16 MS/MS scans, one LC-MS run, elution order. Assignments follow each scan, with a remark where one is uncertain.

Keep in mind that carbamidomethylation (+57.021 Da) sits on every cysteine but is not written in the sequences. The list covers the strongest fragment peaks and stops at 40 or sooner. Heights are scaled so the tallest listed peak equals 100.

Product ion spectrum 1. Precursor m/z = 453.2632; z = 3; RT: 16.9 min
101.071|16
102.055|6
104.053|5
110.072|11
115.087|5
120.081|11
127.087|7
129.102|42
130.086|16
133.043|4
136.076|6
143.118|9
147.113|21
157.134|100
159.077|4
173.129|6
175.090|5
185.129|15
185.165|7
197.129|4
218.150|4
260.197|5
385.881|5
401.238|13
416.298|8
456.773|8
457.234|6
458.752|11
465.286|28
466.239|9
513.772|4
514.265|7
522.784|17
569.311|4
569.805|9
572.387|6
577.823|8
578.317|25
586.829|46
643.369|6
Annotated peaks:
ion	m/z
y1 +K	147.113
y2 +L	260.197
y3 +R	416.298
y5 +GV	572.387
y8(2+) +SNR	465.286
y10(2+) +QD	586.829
y11(2+) +L	643.369
b2 +AL	185.129
y1-H2O	129.102
y1-NH3	130.086
y8-NH3(2+)	456.773
y10-H2O(2+)	577.823
y10-NH3(2+)	578.317
a2	157.134
immonium Q	101.071
Peptide: ALQDSNRGVRLK with an M+1 precursor
Confidence: almost certain, 99%
Cleavages seen: 7 of 11
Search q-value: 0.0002
Protein: Stalled ribosome sensor GCN1 (Gcn1, E9PVA8)
Precursor neutral mass: 1356.768 Da (M+1 peak)
Stretches of unproven order: Q3-D4, S5-R7, G8-V9

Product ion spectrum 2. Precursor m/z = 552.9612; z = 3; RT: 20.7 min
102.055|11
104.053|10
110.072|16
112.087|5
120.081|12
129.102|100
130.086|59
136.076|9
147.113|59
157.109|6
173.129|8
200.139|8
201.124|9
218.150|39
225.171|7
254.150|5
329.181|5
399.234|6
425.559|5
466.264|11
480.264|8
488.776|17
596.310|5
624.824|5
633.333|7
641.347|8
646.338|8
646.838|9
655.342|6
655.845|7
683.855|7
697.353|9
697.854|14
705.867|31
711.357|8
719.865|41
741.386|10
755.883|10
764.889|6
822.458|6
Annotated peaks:
ion	m/z
y1 +K	147.113
y2 +A	218.150
b3 +RLE	399.234
b8(2+)	488.776
b11(2+) +MTT	655.342
b12(2+) +E	719.865
y1-H2O	129.102
y1-NH3	130.086
y2-H2O	200.139
y2-NH3	201.124
y3-H2O	329.181
y13-H2O(2+)	741.386
b7-NH3	822.458
b8-NH3(2+)	480.264
b10-NH3(2+)	596.310
b11-H2O(2+)	646.338
b12-NH3(2+)	711.357
immonium E	102.055
immonium M	104.053
immonium H	110.072
immonium R-NH3	112.087
b11-H2O(2+)+i	646.838
b11(2+)+i	655.845
Peptide: RLEINRGHMTTEAK with an M+1 precursor
Confidence: highly likely, 90%
Cleavages seen: 5 of 13
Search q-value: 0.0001
Precursor neutral mass: 1655.862 Da (M+1 peak)
Stretches of unproven order: R1-E3, I4-H8, M9-T11

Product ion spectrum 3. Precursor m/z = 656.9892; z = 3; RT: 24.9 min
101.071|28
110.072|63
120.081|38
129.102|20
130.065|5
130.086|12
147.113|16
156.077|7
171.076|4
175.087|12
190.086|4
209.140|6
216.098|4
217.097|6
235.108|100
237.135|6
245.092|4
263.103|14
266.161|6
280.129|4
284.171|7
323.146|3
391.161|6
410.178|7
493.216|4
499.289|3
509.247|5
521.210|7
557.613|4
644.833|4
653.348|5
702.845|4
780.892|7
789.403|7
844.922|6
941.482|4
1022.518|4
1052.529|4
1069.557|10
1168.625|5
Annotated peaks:
ion	m/z
y1 +K	147.113
y2 +H	284.171
y9	1069.557
y10 +V	1168.625
y11(2+) +H	653.348
y14(2+) +SGQ	789.403
b2 +DF	263.103
b3 +Q	391.161
y1-H2O	129.102
y1-NH3	130.086
y2-H2O	266.161
y9-NH3	1052.529
y11-NH3(2+)	644.833
y14-NH3(2+)	780.892
y15-NH3(2+)	844.922
b2-H2O	245.092
a2	235.108
HV-CO internal	209.140
QS internal	216.098
HV internal	237.135
GQH internal	323.146
SGQH internal	410.178
immonium Q	101.071
immonium H	110.072
immonium F	120.081
Peptide: DFQSGQHVMVRTSPNHK with an M+1 precursor
Confidence: highly likely, 90%
Cleavages seen: 7 of 16
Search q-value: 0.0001
Protein: Vesicle-fusing ATPase (Nsf, P46460)
Precursor neutral mass: 1967.946 Da (M+1 peak)
Stretches of unproven order: D1-F2, S4-Q6, M9-N15

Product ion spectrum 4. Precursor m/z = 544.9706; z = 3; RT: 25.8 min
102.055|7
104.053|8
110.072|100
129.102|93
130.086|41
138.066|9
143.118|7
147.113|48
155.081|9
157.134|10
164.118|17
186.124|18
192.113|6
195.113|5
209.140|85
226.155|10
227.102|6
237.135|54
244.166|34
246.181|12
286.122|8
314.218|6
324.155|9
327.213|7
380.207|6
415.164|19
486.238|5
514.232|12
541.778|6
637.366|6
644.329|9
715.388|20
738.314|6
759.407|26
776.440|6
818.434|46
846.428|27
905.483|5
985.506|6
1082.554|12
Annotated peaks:
ion	m/z
y1 +K	147.113
y2 +V	246.181
y7	759.407
y7(2+)	380.207
y9 +PE	985.506
y10 +P	1082.554
y10(2+)	541.778
b2 +HV	237.135
b12(2+)	644.329
y1-H2O	129.102
y1-NH3	130.086
a2	209.140
PG internal	155.081
GK internal	186.124
PP internal	195.113
KP internal	226.155
PE internal	227.102
PGM internal	286.122
GKK internal	314.218
PPE internal	324.155
EPGM internal	415.164
PGMEV internal	514.232
immonium E	102.055
immonium M	104.053
immonium H	110.072
Peptide: HVGKKPPEPGMEVVK with an M+1 precursor
Confidence: almost certain, 99%
Cleavages seen: 7 of 14
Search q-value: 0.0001
Protein: Phosphoribosylformylglycinamidine synthase (Pfas, Q5SUR0)
Precursor neutral mass: 1631.890 Da (M+1 peak)
Stretches of unproven order: H1-V2, G3-K5, P7-E8, P9-E12

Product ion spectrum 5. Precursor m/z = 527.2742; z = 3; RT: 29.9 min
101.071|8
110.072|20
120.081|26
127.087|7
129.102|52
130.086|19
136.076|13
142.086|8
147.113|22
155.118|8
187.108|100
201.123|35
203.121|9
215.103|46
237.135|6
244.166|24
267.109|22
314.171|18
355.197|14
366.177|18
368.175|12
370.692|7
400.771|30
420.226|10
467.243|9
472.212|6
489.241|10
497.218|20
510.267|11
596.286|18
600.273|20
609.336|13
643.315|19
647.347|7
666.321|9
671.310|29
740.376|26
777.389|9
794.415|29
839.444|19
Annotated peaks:
ion	m/z
y1 +K	147.113
y5	647.347
y6 +F	794.415
b4	472.212
b5 +Q	600.273
b6 +A	671.310
y1-H2O	129.102
y1-NH3	130.086
y6-NH3	777.389
b11-H2O(2+)	643.315
immonium Q	101.071
immonium F	120.081
Peptide: ERDAQAIFERSQK with an M+2 precursor
Confidence: almost certain, 99%
Cleavages seen: 6 of 12
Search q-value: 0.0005
Protein: RING finger protein 113A (Rnf113a2, Q9D7A3)
Precursor neutral mass: 1578.801 Da (M+2 peak)
Stretches of unproven order: E1-A4, E9-Q12

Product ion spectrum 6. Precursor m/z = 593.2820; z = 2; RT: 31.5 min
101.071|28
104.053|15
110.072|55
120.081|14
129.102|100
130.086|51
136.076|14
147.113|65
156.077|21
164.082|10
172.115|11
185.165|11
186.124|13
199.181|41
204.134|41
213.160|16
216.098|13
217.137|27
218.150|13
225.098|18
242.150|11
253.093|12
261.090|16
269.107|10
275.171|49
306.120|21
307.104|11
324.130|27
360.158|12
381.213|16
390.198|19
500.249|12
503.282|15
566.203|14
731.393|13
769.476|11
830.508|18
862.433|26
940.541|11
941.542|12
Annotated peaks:
ion	m/z
y1 +K	147.113
y2 +G	204.134
y3 +A	275.171
y4 +D	390.198
y5 +L	503.282
y7 +EV	731.393
y8 +M	862.433
y9(2+) +H	500.249
b3 +AN(+0.98)H	324.130
y1-H2O	129.102
y1-NH3	130.086
y2-H2O	186.124
b3-H2O	306.120
b3-NH3	307.104
b5-H2O	566.203
VL-CO internal	185.165
VL internal	213.160
N(+0.98)H-CO internal	225.098
N(+0.98)H internal	253.093
ME internal	261.090
HM internal	269.107
MEV internal	360.158
immonium M	104.053
immonium H	110.072
Peptide: AN(+0.98)HMEVLDAGK
Confidence: almost certain, 98%
Cleavages seen: 8 of 10
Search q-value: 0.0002
Protein: Purine nucleoside phosphorylase (Pnp, P23492)
Precursor neutral mass: 1184.549 Da
Stretches of unproven order: A1-N2, E5-V6

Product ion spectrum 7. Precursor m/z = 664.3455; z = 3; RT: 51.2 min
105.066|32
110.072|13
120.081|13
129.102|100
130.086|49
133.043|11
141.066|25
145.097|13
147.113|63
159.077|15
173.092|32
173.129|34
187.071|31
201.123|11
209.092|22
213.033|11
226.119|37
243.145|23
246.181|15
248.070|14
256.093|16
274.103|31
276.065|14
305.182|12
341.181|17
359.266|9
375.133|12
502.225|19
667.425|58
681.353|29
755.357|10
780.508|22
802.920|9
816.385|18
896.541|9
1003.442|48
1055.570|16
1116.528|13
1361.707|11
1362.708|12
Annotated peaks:
ion	m/z
y1 +K	147.113
y2 +V	246.181
y3 +L	359.266
y11	1361.707
y11(2+)	681.353
b2 +AD	187.071
b3 +S	274.103
b14(2+)	816.385
y1-H2O	129.102
y1-NH3	130.086
b3-H2O	256.093
a2	159.077
immonium F	120.081
immonium C(cam)	133.043
y11+i	1362.708
Peptide: ADSINKPFAQRCQDLVK with an M+1 precursor
Confidence: highly likely, 90%
Cleavages seen: 6 of 16
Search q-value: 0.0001
Protein: Sphingomyelin phosphodiesterase 4 (Smpd4, Q6ZPR5)
Precursor neutral mass: 1990.015 Da (M+1 peak)
Stretches of unproven order: A1-D2, I4-K6, P7-D14

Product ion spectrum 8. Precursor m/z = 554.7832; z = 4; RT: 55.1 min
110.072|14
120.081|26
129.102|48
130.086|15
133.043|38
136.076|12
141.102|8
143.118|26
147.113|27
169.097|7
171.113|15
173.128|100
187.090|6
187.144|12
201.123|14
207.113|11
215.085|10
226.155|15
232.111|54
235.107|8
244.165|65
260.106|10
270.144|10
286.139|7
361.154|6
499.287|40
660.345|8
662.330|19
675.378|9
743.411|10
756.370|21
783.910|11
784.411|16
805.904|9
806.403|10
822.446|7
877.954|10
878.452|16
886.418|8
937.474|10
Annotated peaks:
ion	m/z
y1 +K	147.113
y2 +P	244.165
y13(2+)	783.910
y15(2+) +ST	877.954
b2 +SL	201.123
b3 +C	361.154
y1-H2O	129.102
y1-NH3	130.086
y2-H2O	226.155
a2	173.128
STP internal	286.139
immonium H	110.072
immonium F	120.081
immonium C(cam)	133.043
y13(2+)+i	784.411
y15(2+)+i	878.452
Peptide: SLCVSTPGHRTDLFQRDPK with an M+2 precursor
Confidence: highly likely, 90%
Cleavages seen: 6 of 18
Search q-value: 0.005
Protein: GPI-anchor transamidase (Pigk, Q9CXY9)
Precursor neutral mass: 2215.104 Da (M+2 peak)
Stretches of unproven order: S1-L2, S5-T6, P7-D17

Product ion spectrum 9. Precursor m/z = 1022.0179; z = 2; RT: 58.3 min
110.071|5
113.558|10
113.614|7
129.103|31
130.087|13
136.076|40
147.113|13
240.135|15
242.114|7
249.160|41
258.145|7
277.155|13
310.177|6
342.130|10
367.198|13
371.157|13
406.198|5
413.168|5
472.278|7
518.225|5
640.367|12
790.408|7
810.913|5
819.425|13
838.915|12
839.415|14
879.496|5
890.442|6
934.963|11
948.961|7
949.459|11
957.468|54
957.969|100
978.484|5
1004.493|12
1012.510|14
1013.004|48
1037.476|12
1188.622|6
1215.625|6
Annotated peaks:
ion	m/z
y1 +K	147.113
y2 +Y	310.177
y3 +G	367.198
b2 +YI	277.155
b3 +E	406.198
b14(2+)	838.915
b16(2+) +GY	948.961
y1-H2O	129.103
y1-NH3	130.087
b10-NH3	1215.625
a2	249.160
precursor-H2O(2+)	1013.004
immonium Y	136.076
b14(2+)+i	839.415
b16(2+)+i	949.459
Peptide: YIEACARRIVQNSN(+0.98)GYK
Confidence: more likely than not, 75%
Other possibilities: YIEACARRIVQNSNGYK with an M+1 precursor (less likely, 10%)
The extra dalton could be deamidation or an isotope peak.
Protein: UDP-glucose 6-dehydrogenase (Ugdh, O70475)
Precursor neutral mass: 2042.021 Da

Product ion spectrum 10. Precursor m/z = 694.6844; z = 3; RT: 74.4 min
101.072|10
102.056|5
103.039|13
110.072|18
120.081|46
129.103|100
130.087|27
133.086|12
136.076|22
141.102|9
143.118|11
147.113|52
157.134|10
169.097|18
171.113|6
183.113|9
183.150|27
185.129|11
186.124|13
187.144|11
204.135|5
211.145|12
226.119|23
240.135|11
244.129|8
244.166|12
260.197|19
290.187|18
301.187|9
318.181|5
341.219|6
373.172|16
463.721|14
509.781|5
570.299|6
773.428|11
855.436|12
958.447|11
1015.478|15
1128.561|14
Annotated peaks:
ion	m/z
y1 +K	147.113
y6	773.428
b2 +DK	244.129
b3 +E	373.172
y1-H2O	129.103
y1-NH3	130.087
b2-H2O	226.119
b9-NH3	1015.478
immonium Q	101.072
immonium E	102.056
immonium F	120.081
immonium Y	136.076
Peptide: DKEPLTAYNFEEQVNRK with an M+1 precursor
Confidence: about even, 60%
Precursor neutral mass: 2081.031 Da (M+1 peak)

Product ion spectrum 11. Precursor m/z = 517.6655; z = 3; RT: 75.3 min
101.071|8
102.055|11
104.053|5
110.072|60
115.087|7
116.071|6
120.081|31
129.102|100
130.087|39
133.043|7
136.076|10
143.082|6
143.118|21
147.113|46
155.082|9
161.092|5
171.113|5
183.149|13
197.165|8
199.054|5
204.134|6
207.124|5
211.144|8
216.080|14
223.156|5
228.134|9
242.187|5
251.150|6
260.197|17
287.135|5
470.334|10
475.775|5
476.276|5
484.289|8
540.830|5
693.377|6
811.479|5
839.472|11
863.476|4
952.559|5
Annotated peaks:
ion	m/z
y1 +K	147.113
y2 +L	260.197
y4 +PI	470.334
b2 +KL	242.187
b8(2+)	484.289
b9(2+) +I	540.830
y1-H2O	129.102
y1-NH3	130.087
b8-NH3(2+)	475.775
immonium Q	101.071
immonium E	102.055
b8-NH3(2+)+i	476.276
Peptide: KLAEIRQQIPILK with an M+1 precursor
Confidence: highly likely, 90%
Cleavages seen: 5 of 12
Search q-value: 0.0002
Protein: Omega-amidase NIT2 (Nit2, Q9JHW2)
Precursor neutral mass: 1549.975 Da (M+1 peak)
Stretches of unproven order: K1-L2, A3-Q8, P10-I11

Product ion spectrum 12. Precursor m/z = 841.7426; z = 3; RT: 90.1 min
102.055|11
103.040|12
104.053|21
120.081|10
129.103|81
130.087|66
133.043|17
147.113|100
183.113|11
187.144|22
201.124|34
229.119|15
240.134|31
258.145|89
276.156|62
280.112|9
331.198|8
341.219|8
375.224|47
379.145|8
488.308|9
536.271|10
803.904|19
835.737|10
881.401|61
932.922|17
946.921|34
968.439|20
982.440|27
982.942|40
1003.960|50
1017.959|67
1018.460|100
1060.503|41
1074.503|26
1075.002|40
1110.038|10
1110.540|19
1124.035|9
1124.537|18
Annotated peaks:
ion	m/z
y1 +K	147.113
y2 +E	276.156
y3 +V	375.224
y4 +I	488.308
b2 +EV	229.119
b17(2+)	881.401
b18(2+) +M	946.921
b19(2+) +A	982.440
b20(2+) +A	1017.959
b21(2+) +I	1074.503
b22(2+) +V	1124.035
y1-H2O	129.103
y1-NH3	130.087
y2-H2O	258.145
a1	102.055
a2	201.124
precursor-NH3(3+)	835.737
immonium M	104.053
immonium C(cam)	133.043
b19(2+)+i	982.942
b20(2+)+i	1018.460
b21(2+)+i	1075.002
b22(2+)+i	1124.537
Peptide: EVCGAVSRRAAQMCGAGMAAIVEK with an M+1 precursor
Confidence: highly likely, 90%
Cleavages seen: 8 of 23
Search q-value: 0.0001
Protein: Hexokinase HKDC1 (Hkdc1, Q91W97)
Precursor neutral mass: 2522.206 Da (M+1 peak)
Stretches of unproven order: E1-V2, C3-G17

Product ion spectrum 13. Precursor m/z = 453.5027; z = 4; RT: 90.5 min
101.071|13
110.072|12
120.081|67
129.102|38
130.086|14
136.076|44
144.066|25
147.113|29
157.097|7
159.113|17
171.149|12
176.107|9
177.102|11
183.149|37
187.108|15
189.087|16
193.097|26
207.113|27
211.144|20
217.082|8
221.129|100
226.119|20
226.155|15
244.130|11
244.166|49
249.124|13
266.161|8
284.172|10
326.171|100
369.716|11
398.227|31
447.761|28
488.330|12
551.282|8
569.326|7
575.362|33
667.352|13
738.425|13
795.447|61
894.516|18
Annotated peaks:
ion	m/z
y1 +K	147.113
y4 +GRK	488.330
y5 +S	575.362
y6 +Y	738.425
y6(2+)	369.716
y7 +G	795.447
y7(2+)	398.227
y8 +V	894.516
y8(2+)	447.761
y11(2+) +GSV	569.326
b2 +TF	249.124
y1-H2O	129.102
y1-NH3	130.086
a2	221.129
VG internal	157.097
SV-CO internal	159.113
PL-CO internal	183.149
SV internal	187.108
PL internal	211.144
VGS-H2O internal	226.119
VGS internal	244.130
PLD internal	326.171
immonium F	120.081
immonium Y	136.076
Peptide: TFPLDVGSVVGYSGRKK with an M+1 precursor
Confidence: almost certain, 99%
Cleavages seen: 8 of 16
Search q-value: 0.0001
Protein: Prolyl endopeptidase (Prep, Q9QUR6)
Precursor neutral mass: 1809.982 Da (M+1 peak)
Stretches of unproven order: T1-F2, P3-V6, G7-V9, G14-K16

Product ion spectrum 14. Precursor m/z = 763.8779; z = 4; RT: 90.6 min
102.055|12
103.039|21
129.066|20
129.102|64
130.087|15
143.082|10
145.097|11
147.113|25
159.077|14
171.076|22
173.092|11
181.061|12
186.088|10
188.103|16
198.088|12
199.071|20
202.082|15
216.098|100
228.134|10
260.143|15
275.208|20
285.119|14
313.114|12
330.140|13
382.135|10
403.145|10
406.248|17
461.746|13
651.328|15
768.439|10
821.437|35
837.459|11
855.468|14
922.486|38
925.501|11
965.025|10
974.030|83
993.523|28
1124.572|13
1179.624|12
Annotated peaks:
ion	m/z
y1 +K	147.113
y2 +K	275.208
y3 +M	406.248
y5 +NM	651.328
y7 +GL	821.437
y8 +T	922.486
y8(2+)	461.746
y9 +A	993.523
y11 +SV	1179.624
y17(2+)	925.501
y18(2+) +P	974.030
y21(2+) +GED	1124.572
b2 +TN	216.098
b3 +N	330.140
y1-H2O	129.102
y1-NH3	130.087
y18-H2O(2+)	965.025
b2-H2O	198.088
b2-NH3	199.071
b3-NH3	313.114
a2	188.103
TA-CO internal	145.097
TG internal	159.077
TA internal	173.092
AN internal	186.088
NS internal	202.082
LN internal	228.134
MK internal	260.143
TGED internal	403.145
immonium E	102.055
Peptide: TNNSTANTGEDPSLQRSVSVATGLNMMKK with an M+1 precursor
Confidence: highly likely, 90%
Cleavages seen: 13 of 28
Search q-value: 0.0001
Protein: BAR/IMD domain-containing adapter protein 2-like 1 (Baiap2l1, Q9DBJ3)
Precursor neutral mass: 3051.482 Da (M+1 peak)
Stretches of unproven order: T1-N2, S4-T8, G9-D11, S13-V18, S19-V20, G23-L24, N25-M26

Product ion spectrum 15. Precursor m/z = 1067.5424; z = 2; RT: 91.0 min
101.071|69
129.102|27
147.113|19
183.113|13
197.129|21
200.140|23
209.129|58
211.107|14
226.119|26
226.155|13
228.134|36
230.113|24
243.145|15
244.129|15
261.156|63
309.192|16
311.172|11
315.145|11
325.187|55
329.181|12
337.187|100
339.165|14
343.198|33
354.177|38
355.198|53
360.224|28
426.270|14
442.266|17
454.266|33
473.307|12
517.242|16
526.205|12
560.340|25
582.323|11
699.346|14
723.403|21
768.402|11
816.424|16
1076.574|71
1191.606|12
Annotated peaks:
ion	m/z
y1 +K	147.113
b2 +FL	261.156
b3 +V	360.224
b4 +L	473.307
b5 +S	560.340
y1-H2O	129.102
b2-H2O	243.145
immonium Q	101.071
Peptide: FLVLSFCLAQYSKWEN(+0.98)K
Confidence: less likely, 25%
Other possibilities: FLVLSFCLAQYSKWENK with an M+1 precursor (less likely, 25%)
The extra dalton could be deamidation or an isotope peak.
Precursor neutral mass: 2133.070 Da

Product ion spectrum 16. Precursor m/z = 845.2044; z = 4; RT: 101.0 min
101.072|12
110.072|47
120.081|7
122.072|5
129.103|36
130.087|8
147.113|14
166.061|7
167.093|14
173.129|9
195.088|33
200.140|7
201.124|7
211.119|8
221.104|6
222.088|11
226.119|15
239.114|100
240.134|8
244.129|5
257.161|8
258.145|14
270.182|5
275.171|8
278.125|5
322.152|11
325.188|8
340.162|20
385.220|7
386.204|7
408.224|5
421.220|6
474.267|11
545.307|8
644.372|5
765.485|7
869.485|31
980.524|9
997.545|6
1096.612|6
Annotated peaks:
ion	m/z
y1 +K	147.113
y2 +Q	275.171
y4 +AQ	474.267
y5 +A	545.307
y6 +V	644.372
y8 +PQ	869.485
y9 +Q	997.545
y10 +V	1096.612
b2 +TH	239.114
b3 +T	340.162
y1-H2O	129.103
y1-NH3	130.087
y2-H2O	257.161
y2-NH3	258.145
y3-H2O	385.220
y3-NH3	386.204
y9-NH3	980.524
b2-H2O	221.104
b3-H2O	322.152
b4-H2O	421.220
a2	211.119
TV-CO internal	173.129
AK internal	200.140
TV internal	201.124
QP internal	226.119
VGS internal	244.129
VQP internal	325.188
immonium Q	101.072
immonium H	110.072
immonium F	120.081
Peptide: THTVGSVAKVEQVKFDALTMHVQPQVAAQQK with an M+2 precursor
Confidence: highly likely, 90%
Cleavages seen: 10 of 30
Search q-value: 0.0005
Protein: Villin-1 (Vil1, Q62468)
Precursor neutral mass: 3376.788 Da (M+2 peak)
Stretches of unproven order: T1-H2, V4-H21, P24-Q25, A28-Q29

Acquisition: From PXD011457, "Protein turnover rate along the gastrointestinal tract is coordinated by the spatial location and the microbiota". The sample is from Mus musculus. The study measures protein turnover and expression of intestinal epithelial cell proteins in mice by in vivo stable isotope labelling over time. Five intestinal segments are compared, and germ-free mice are compared with conventionally raised mice. Epithelial cells were lysed in boiling SDS buffer, digested with LysC by FASP and fractionated by SAX into pH fractions. Mucus samples were prepared by FASP with guanidinium chloride. Analysis was by nanoLC-MS/MS on a Q Exactive. The sample: fraction: SAX fraction pH 11. Fragmentation used: HCD.